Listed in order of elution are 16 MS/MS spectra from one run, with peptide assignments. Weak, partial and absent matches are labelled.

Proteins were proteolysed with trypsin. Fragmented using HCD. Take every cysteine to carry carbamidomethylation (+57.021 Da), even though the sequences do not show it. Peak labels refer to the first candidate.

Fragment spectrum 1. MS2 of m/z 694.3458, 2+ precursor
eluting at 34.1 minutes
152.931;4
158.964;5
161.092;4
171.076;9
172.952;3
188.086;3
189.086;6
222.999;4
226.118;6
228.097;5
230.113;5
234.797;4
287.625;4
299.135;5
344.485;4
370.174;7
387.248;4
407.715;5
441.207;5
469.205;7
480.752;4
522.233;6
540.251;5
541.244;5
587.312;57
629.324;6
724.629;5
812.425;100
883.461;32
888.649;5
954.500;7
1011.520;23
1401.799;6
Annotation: {"a(2)": 161.09, "b(2)-H2O": 171.08, "b(2)": 189.09, "internal-PQ": 226.12, "internal-TGA": 230.11, "internal-PASN": 370.17, "internal-PASNA": 441.21, "y(6)": 587.31, "y(8)": 812.43, "y(9)": 883.46, "y(10)": 954.50, "y(11)": 1011.52}
Sequence: STSTGAAPQPASNAK (prob. 0.90)
Modified residues: none; Formula: C56H94N18O23; Precursor error: +2.3 ppm; Bond coverage: 6 of 14; Protein: Putative phosphate regulon protein (Bd2761, Q6MJL4); Location: 297-311

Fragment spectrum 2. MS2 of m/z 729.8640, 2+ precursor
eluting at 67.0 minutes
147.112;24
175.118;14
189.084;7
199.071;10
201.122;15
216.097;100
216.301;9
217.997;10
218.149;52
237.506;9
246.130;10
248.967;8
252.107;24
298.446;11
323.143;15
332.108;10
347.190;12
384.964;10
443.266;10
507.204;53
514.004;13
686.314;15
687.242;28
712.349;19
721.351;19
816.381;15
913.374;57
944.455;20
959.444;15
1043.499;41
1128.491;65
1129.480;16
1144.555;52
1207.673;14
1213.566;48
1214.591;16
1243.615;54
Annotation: {"y(1)": 147.11, "b(2)-NH3": 199.07, "y(2)-NH3": 201.12, "b(2)": 216.10, "y(2)": 218.15, "precursor-NH3 2+": 721.35, "y(7)": 816.38, "y(9)": 1043.50, "b(10)": 1128.49, "y(10)": 1144.56, "y(11)": 1243.62}
Sequence: SQVTVQYENGIAK + a sodium ion in place of a proton (+21.982 Da) (site open) (prob. 0.90)
Protein: S-adenosylmethionine synthase (metK, Q6MPK2); Location: 167-179

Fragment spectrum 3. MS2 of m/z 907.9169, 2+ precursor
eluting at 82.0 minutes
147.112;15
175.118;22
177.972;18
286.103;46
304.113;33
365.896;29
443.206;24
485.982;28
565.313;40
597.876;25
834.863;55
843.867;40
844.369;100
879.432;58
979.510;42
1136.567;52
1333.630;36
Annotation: {"y(1)": 175.12, "b(3)-H2O": 286.10, "b(3)": 304.11, "y(4)": 565.31, "y(7)": 879.43, "y(10)": 1136.57}
Sequence: STDIN[Deamidated]M[Oxidation]GTVNAEINYR (prob. 0.80); or another sequence or form (prob. 0.20)

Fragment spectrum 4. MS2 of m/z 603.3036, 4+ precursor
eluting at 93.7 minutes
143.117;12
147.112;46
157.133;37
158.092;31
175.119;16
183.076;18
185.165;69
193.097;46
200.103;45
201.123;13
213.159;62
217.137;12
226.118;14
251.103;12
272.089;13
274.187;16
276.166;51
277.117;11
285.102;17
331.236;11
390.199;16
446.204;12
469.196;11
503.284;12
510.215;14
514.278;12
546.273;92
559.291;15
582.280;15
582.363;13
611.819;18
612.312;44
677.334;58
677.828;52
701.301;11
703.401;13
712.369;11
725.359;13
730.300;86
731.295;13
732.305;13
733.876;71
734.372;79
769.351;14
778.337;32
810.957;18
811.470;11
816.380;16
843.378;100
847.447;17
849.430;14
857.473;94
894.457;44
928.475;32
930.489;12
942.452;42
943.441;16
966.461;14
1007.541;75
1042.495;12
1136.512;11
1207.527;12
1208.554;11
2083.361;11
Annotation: {"y(1)": 147.11, "b(2)": 285.10, "y(3)": 331.24, "internal-PQYG": 446.20, "b(4)": 510.22, "y(10)-NH3 2+": 546.27, "internal-PQYGL": 559.29, "y(11) 2+": 611.82, "y(12) 2+": 677.33, "y(13)-NH3 2+": 725.36, "b(6)": 730.30, "y(13) 2+": 733.88, "y(13) 2+ 13C": 734.37, "b(14)-NH3 2+": 816.38, "b(7)": 843.38, "y(8)": 857.47, "b(8)": 942.45}
Sequence: M[Oxidation]HPQYGLVIMNNHPNISDAIK at M+2 (prob. 0.98)
Modified residues: oxidation on M1; Formula: C105H166N30O31S2; Bond coverage: 10 of 20; Protein: HD family phosphohydrolase (B9G79_07580, A0A1Z3N7M0); Location: 209-229

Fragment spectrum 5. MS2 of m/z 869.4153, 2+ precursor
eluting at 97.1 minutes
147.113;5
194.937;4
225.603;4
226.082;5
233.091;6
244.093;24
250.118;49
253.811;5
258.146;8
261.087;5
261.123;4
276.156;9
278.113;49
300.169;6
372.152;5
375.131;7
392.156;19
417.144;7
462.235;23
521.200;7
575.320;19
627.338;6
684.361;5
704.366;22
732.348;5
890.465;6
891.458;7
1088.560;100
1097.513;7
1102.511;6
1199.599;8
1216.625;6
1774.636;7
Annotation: {"y(1)": 147.11, "internal-NE-H2O": 226.08, "internal-NE": 244.09, "a(2)": 250.12, "y(2)-H2O": 258.15, "b(2)-NH3": 261.09, "y(2)": 276.16, "b(2)": 278.11, "internal-LW": 300.17, "internal-NEQ": 372.15, "b(3)-NH3": 375.13, "b(3)": 392.16, "y(3)": 462.24, "b(4)": 521.20, "y(4)": 575.32, "internal-PTSVEL": 627.34, "y(5)": 704.37, "y(7)": 890.47, "y(9)": 1088.56, "y(10)-NH3": 1199.60, "y(10)": 1216.63}
Sequence: NYNEQPTSVELWEK at M+1 (prob. 0.99)
Modified residues: none; Formula: C77H113N19O27; Bond coverage: 10 of 13; Protein: LysM domain-containing protein (B9G79_06905, A0A1Z3N772); Location: 126-139

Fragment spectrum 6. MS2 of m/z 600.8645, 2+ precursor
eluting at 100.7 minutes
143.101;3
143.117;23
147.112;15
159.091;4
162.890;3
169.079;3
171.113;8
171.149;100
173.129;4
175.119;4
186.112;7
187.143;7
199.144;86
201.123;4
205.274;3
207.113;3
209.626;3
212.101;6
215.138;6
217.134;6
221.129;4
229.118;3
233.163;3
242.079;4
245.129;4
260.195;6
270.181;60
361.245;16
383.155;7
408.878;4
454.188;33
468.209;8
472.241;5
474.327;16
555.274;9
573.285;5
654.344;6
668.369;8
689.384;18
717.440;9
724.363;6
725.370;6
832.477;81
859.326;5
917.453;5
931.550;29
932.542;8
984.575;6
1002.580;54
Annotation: {"internal-VA-CO": 143.12, "y(1)": 147.11, "internal-VA": 171.11, "a(2)": 171.15, "internal-LT-CO": 187.14, "b(2)": 199.14, "internal-LT": 215.14, "y(2)": 260.20, "b(3)": 270.18, "y(3)": 361.25, "y(4)": 474.33, "y(8)": 832.48, "y(9)": 931.55, "y(10)-H2O": 984.58, "y(10)": 1002.58}
Sequence: VVAVN[Deamidated]GSVLTIK (prob. 0.99)
Modified residues: deamidation on N5; Formula: C54H97N13O17; Precursor error: +1.6 ppm; Bond coverage: 7 of 11; Protein: Putative formyltransferase (Bd1681, Q6MMF2); Location: 261-272

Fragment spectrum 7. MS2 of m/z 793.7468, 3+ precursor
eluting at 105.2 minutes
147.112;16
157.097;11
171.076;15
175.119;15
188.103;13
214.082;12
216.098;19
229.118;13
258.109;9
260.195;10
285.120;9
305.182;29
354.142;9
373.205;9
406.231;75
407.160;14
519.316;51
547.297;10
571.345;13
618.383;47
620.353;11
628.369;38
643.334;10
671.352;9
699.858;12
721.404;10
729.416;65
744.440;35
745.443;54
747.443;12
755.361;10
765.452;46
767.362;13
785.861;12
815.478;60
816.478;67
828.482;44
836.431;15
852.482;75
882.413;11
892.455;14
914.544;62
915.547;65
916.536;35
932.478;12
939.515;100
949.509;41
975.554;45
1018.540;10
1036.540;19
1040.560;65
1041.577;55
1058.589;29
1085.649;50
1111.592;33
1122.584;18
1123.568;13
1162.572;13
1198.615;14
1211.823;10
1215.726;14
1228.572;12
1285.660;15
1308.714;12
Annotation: {"y(1)": 147.11, "b(2)": 157.10, "internal-GSA": 216.10, "internal-DL": 229.12, "y(3)": 305.18, "internal-HTD": 354.14, "y(4)": 406.23, "y(5)": 519.32, "y(11)-H2O 2+": 547.30, "y(6)": 618.38, "b(6)": 620.35, "b(7)": 721.40, "y(7)-H2O": 747.44, "b(16)-NH3 2+": 755.36, "y(7)": 765.45, "b(8)": 836.43, "y(8)": 852.48, "b(9)-NH3": 932.48, "y(9)": 939.52, "b(9)": 949.51, "b(10)-H2O": 1018.54, "b(10)": 1036.54, "y(10)": 1040.56, "y(11)": 1111.59, "b(11)": 1123.57, "b(12)-H2O": 1162.57, "y(12)": 1198.62}
Sequence: GVLNVHTDLSSGSATSSFVITSAK at M+1 (prob. 0.99)
Modified residues: none; Formula: C102H168N28O37; Bond coverage: 18 of 23; Protein: Uncharacterized protein (B9G79_00545, A0A1Z3N455); Location: 47-70

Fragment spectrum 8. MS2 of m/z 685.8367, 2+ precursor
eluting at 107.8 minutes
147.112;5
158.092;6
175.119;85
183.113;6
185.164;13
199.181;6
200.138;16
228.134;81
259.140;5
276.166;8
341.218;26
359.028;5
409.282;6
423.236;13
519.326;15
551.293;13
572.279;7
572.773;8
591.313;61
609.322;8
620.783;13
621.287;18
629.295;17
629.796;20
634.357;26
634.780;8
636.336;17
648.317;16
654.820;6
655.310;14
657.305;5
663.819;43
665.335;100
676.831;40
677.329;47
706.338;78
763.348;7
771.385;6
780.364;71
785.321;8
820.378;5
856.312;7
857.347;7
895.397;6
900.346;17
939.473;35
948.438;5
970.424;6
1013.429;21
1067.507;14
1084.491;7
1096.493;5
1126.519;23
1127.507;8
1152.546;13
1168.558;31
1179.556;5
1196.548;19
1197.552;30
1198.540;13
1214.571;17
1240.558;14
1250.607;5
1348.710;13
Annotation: {"y(1)-NH3": 158.09, "y(1)": 175.12, "a(2)": 200.14, "b(2)": 228.13, "y(2)-NH3": 259.14, "y(2)": 276.17, "b(3)": 341.22, "y(3)": 423.24, "y(4)": 551.29, "y(9) 2+": 572.28, "b(5)": 591.31, "y(10)-NH3 2+": 620.78, "y(10)-NH3 2+ 13C": 621.29, "y(10) 2+": 629.30, "y(10) 2+ 13C": 629.80, "y(5)-NH3": 648.32, "y(5)": 665.34, "precursor-H2O 2+": 676.83, "precursor-NH3 2+": 677.33, "b(6)": 706.34, "y(6)": 780.36, "b(7)": 820.38, "y(7)-NH3": 900.35, "b(8)": 948.44, "y(8)-NH3": 1013.43, "y(9)-NH3": 1126.52, "a(10)": 1168.56, "b(10)": 1196.55, "y(10)-NH3": 1240.56}
Sequence: INLLDDNQFTR plus a sodium ion in place of a proton (+21.982 Da), site not determined (prob. 0.90)
Protein: Outer membrane porin C (ompC, Q8XE41); Location: 339-349

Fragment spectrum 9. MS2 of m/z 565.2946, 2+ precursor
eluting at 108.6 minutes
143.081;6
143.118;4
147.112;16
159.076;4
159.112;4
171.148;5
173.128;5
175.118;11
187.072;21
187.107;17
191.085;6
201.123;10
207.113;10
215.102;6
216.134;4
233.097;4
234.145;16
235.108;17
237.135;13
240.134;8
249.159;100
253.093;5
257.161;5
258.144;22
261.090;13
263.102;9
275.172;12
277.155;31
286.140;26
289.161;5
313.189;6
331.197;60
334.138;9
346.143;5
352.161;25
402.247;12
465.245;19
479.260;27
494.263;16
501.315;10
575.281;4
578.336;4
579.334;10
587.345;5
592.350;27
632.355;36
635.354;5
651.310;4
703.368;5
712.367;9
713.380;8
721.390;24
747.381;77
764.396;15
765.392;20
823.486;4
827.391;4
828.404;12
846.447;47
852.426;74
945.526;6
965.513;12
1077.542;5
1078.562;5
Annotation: {"y(1)": 147.11, "y(4) 2+": 240.13, "a(2)": 249.16, "y(2)-H2O": 257.16, "y(2)-NH3": 258.14, "y(2)": 275.17, "b(2)": 277.16, "y(4)": 479.26, "y(5)": 592.35, "y(6)-H2O": 703.37, "y(6)": 721.39, "y(7)": 852.43, "y(8)": 965.51}
Sequence: YLMELGFQK at M+1 (prob. 0.99)
Modified residues: none; Formula: C53H81N11O14S; Bond coverage: 7 of 8; Protein: LysR family transcriptional regulator (B9G79_16200, A0A1Z3NBZ8); Location: 157-165

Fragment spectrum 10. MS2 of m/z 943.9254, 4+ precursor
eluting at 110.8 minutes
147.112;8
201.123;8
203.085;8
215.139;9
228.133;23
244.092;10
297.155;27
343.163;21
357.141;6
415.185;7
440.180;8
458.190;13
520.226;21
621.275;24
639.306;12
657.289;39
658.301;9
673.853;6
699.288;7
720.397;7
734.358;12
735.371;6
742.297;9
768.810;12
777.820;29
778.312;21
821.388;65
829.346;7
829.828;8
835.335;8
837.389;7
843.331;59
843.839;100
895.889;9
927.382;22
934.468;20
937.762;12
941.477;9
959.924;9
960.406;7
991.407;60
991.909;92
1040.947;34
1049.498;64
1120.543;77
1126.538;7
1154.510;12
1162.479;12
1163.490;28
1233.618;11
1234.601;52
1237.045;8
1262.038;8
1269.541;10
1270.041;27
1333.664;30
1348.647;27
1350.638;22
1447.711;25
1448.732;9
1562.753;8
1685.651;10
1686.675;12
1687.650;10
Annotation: {"y(1)": 147.11, "internal-IS": 201.12, "internal-AM": 203.09, "internal-LT": 215.14, "internal-QV": 228.13, "internal-QD": 244.09, "internal-AQP": 297.16, "internal-VQD": 343.16, "internal-DLAD": 415.19, "b(4)-H2O": 440.18, "b(4)": 458.19, "y(4)": 520.23, "y(5)": 621.28, "internal-PAQVQD": 639.31, "b(6)": 657.29, "y(6)": 734.36, "b(14) 2+": 742.30, "b(15)-H2O 2+": 768.81, "b(15) 2+": 777.82, "y(7)": 821.39, "y(15)-NH3 2+": 837.39, "b(16) 2+": 843.33, "b(16) 2+ 13C": 843.84, "b(18) 2+": 927.38, "y(8)": 934.47, "b(19) 2+": 991.41, "b(19) 2+ 13C": 991.91, "b(20) 2+": 1040.95, "y(9)": 1049.50, "y(10)": 1120.54, "b(22) 2+": 1162.48, "y(11)": 1233.62, "b(24) 2+": 1269.54, "b(24) 2+ 13C": 1270.04, "y(12)": 1348.65, "y(13)": 1447.71, "y(14)": 1562.75, "b(16)": 1685.65}
Sequence: GRDEAQPM[Oxidation]GDDAHSAMPAQVQDVDLADISLTDEEK at M+2 (prob. 0.95)
Modified residues: oxidation on M8; Formula: C153H244N44O63S2; Bond coverage: 20 of 34; Protein: Transcription termination factor Rho (rho, A0A1Z3NDS0); Location: 111-145

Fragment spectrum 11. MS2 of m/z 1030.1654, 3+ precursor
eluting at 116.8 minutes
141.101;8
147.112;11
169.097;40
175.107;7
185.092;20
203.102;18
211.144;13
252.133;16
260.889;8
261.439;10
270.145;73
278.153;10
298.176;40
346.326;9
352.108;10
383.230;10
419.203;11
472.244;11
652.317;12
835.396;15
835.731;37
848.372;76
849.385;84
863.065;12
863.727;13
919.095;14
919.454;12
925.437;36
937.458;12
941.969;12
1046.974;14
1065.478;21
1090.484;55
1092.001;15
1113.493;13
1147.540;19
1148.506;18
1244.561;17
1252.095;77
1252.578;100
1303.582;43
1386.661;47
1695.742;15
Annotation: {"y(1)": 147.11, "a(2)": 175.11, "b(2)-H2O": 185.09, "b(2)": 203.10, "internal-PAT-H2O": 252.13, "internal-PAT": 270.15, "y(2)": 278.15, "b(3)-H2O": 298.18, "internal-TIPA": 383.23, "y(8)": 849.39, "y(21) 2+": 1046.97, "y(22) 2+": 1090.48, "y(11)-H2O": 1148.51, "y(25) 2+": 1252.10, "y(12)": 1303.58, "y(28) 2+": 1386.66}
Sequence: TTIPATPLLSGVDSVSMGGHETSPGSCAVMK at M+1 (prob. 0.90)
Modified residues: only the fixed ones; Formula: C129H215N35O46S3; Bond coverage: 9 of 30; Protein: UVB-resistance protein (B9G79_06835, A0A1Z3N779); Location: 972-1002

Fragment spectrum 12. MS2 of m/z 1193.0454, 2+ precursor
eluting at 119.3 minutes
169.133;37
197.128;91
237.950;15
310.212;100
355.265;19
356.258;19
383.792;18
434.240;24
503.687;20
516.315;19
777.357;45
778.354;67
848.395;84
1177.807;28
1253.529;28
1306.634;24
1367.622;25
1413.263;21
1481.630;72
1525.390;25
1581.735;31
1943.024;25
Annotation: {"a(2)": 169.13, "b(2)": 197.13, "b(3)": 310.21, "y(3)": 434.24, "y(7)": 777.36, "y(8)": 848.40, "y(14)": 1481.63}
Sequence: PVLYAM[Oxidation]NVNDADFAAGGNDWTK (prob. 0.90)
Modified residues: oxidation on M6; Formula: C105H153N27O35S; Precursor error: +0.8 ppm; Bond coverage: 6 of 21; Protein: Ribosome-binding ATPase YchF (ychF, A0A1Z3N6N9); Location: 202-223

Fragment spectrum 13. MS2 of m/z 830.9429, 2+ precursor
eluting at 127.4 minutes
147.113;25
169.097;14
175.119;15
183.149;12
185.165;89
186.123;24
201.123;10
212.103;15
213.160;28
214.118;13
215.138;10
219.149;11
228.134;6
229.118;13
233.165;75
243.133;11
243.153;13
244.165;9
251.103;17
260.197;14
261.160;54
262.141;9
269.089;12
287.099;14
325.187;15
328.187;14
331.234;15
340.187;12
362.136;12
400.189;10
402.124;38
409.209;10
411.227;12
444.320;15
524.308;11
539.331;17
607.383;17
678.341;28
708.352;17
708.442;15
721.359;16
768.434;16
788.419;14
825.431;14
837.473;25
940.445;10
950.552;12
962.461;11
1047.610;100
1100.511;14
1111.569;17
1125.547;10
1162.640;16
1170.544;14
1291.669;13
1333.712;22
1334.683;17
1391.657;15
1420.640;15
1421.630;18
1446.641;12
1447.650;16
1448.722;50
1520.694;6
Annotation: {"y(1)": 147.11, "a(2)": 185.17, "b(2)": 213.16, "y(2)": 260.20, "internal-N[Deamidated]GN": 287.10, "b(3)": 328.19, "y(3)": 331.23, "internal-PIE": 340.19, "internal-N[Deamidated]GND": 402.12, "y(4)": 444.32, "y(9) 2+": 524.31, "y(5)": 607.38, "y(7)": 837.47, "y(8)": 950.55, "y(9)": 1047.61, "y(10)": 1162.64, "y(12)": 1333.71, "y(13)": 1448.72}
Sequence: VIN[Deamidated]GNDPIETYLALK (prob. 0.95)
Modified residues: deamidation on N3; Formula: C75H121N17O25; Precursor error: -0.4 ppm; Bond coverage: 11 of 14; Protein: 2-oxoisovalerate dehydrogenase subunit alpha (B9G79_13735, A0A1Z3NAT5); Location: 263-277

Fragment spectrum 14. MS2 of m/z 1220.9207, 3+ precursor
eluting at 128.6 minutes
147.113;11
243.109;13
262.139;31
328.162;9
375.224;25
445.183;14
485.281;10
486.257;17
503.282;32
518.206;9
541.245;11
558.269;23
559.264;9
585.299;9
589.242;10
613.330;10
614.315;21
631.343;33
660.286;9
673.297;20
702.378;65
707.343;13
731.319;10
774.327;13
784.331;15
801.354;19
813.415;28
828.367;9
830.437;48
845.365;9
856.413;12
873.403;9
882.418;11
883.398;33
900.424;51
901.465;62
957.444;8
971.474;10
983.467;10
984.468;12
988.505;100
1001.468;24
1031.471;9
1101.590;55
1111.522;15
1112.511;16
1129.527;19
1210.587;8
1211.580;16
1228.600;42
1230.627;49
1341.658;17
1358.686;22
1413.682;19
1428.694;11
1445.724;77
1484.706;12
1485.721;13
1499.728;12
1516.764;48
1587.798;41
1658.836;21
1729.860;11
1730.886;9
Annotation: {"y(1)": 147.11, "internal-NQ": 243.11, "y(2)": 262.14, "internal-QAQ": 328.16, "y(3)": 375.22, "b(4)": 445.18, "y(4)-NH3": 486.26, "y(4)": 503.28, "b(5)-NH3": 541.25, "b(5)": 558.27, "y(5)-H2O": 613.33, "y(5)-NH3": 614.32, "y(5)": 631.34, "b(6)": 673.30, "y(6)": 702.38, "b(7)-NH3": 784.33, "b(7)": 801.35, "y(7)-NH3": 813.42, "y(7)": 830.44, "b(8)-H2O": 882.42, "b(8)-NH3": 883.40, "b(8)": 900.42, "y(8)": 901.47, "y(9)-NH3": 971.47, "b(9)-H2O": 983.47, "b(9)-H2O 13C": 984.47, "y(9)": 988.51, "b(9)": 1001.47, "y(10)": 1101.59, "b(10)-H2O": 1111.52, "b(10)-NH3": 1112.51, "b(10)": 1129.53, "b(11)-H2O": 1210.59, "b(11)-NH3": 1211.58, "b(11)": 1228.60, "y(11)": 1230.63, "y(12)-NH3": 1341.66, "y(12)": 1358.69, "b(13)": 1413.68, "y(13)-NH3": 1428.69, "y(13)": 1445.72, "b(14)": 1484.71, "y(29)-NH3 2+": 1485.72, "y(14)-NH3": 1499.73, "y(14)": 1516.76, "y(15)": 1587.80, "y(16)": 1658.84, "y(17)": 1729.86}
Sequence: AMNQLDQVTQVNAATSEEAAAASQELSAQAQQLDK at M+1 (prob. 0.99)
Modified residues: none; Formula: C149H247N45O60S; Bond coverage: 27 of 34

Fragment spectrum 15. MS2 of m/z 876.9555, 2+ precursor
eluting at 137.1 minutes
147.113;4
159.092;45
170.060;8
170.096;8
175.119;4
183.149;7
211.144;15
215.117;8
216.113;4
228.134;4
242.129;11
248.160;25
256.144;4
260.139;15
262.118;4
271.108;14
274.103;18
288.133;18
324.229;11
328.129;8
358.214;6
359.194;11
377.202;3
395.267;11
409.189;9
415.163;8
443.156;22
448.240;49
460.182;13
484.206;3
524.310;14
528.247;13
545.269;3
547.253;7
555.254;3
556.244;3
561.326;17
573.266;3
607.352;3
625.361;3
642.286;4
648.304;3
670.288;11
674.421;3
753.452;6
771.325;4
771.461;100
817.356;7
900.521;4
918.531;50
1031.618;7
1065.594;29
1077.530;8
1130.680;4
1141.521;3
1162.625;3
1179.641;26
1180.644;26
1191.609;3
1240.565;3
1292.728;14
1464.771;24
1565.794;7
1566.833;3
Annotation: {"y(1)": 147.11, "imm W": 159.09, "internal-PL-CO": 183.15, "internal-PL": 211.14, "internal-LN": 228.13, "y(2)": 248.16, "a(2)": 260.14, "internal-NF": 262.12, "internal-TGD": 274.10, "b(2)": 288.13, "internal-PLI": 324.23, "internal-FPL": 358.21, "y(3)-H2O": 359.19, "y(3)": 377.20, "internal-PLIA": 395.27, "internal-NFF": 409.19, "y(4)": 448.24, "b(4)": 460.18, "internal-PLIAE": 524.31, "a(5)": 545.27, "b(5)-H2O": 555.25, "y(5)": 561.33, "b(5)": 573.27, "b(6)-NH3": 670.29, "y(7)-H2O": 753.45, "y(7)": 771.46, "b(7)-NH3": 817.36, "y(8)-H2O": 900.52, "y(8)": 918.53, "y(9)": 1065.59, "y(10)-NH3": 1162.63, "y(10)": 1179.64, "y(10) 13C": 1180.64, "y(11)": 1292.73, "y(13)": 1464.77}
Sequence: WTGDLNFFPLIAETK at M+1 (prob. 0.99)
Modified residues: none; Formula: C84H122N18O23; Bond coverage: 11 of 14; Protein: HIT family hydrolase (B9G79_13285, A0A1Z3NAI0); Location: 171-185

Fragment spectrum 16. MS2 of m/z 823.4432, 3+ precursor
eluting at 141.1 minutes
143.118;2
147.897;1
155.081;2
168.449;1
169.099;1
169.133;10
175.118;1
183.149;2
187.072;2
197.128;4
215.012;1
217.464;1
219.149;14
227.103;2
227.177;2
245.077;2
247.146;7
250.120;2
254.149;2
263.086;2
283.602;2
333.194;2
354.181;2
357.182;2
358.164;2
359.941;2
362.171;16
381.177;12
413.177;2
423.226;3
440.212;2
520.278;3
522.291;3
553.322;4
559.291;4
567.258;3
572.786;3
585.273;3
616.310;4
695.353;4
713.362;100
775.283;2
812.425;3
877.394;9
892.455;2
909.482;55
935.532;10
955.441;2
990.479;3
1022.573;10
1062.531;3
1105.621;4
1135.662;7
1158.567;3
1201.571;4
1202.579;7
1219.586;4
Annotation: {"internal-PG": 155.08, "internal-PV-CO": 169.13, "internal-AD": 187.07, "internal-PV": 197.13, "a(2)": 219.15, "internal-PE": 227.10, "internal-IL": 227.18, "internal-DE": 245.08, "b(2)": 247.15, "internal-VPG": 254.15, "y(2)": 333.19, "y(6) 2+": 357.18, "internal-DEI": 358.16, "b(3)": 362.17, "internal-PGPE": 381.18, "y(4)": 559.29, "internal-PGPEW": 567.26, "y(5)": 616.31, "y(6)-H2O": 695.35, "y(6)": 713.36, "y(7)": 812.43, "b(8)": 877.39, "y(8)-NH3": 892.46, "y(8)": 909.48, "b(9)": 990.48, "y(9)": 1022.57, "y(10)": 1135.66, "b(12)-H2O": 1201.57, "b(12)-H2O 13C": 1202.58, "b(12)": 1219.59}
Sequence: VFDVTADEIATGILIPVPGPEWK at M+1 (prob. 0.99)
Modified residues: none; Formula: C116H179N25O34; Bond coverage: 13 of 22; Protein: Xanthine dehydrogenase (B9G79_06140, A0A1Z3N6T0); Location: 354-376